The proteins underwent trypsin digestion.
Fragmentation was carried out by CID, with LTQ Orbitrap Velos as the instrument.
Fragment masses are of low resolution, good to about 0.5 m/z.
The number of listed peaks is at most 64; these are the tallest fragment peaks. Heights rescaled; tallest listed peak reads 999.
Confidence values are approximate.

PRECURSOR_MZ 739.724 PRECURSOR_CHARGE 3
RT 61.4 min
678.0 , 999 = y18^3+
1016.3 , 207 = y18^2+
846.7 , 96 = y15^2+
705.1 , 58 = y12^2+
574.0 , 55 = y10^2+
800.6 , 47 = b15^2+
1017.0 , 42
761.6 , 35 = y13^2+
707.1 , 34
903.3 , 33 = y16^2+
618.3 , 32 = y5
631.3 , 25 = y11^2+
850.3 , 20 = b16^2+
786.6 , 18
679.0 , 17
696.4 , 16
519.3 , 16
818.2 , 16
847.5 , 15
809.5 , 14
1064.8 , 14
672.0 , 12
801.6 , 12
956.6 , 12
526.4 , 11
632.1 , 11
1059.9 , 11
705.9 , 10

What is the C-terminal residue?
R (arginine).

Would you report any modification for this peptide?
Yes, as follows: oxidation on M12.

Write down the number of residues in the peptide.
20 residues in total.

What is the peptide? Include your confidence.
1. VSPELGLIFDPM(ox)KGVVSEQR: near certain, 99%

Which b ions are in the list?
b15 and b16.

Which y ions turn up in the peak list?
y5, y10, y11, y12, y13, y15, y16 and y18.

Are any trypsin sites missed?
1: after K13.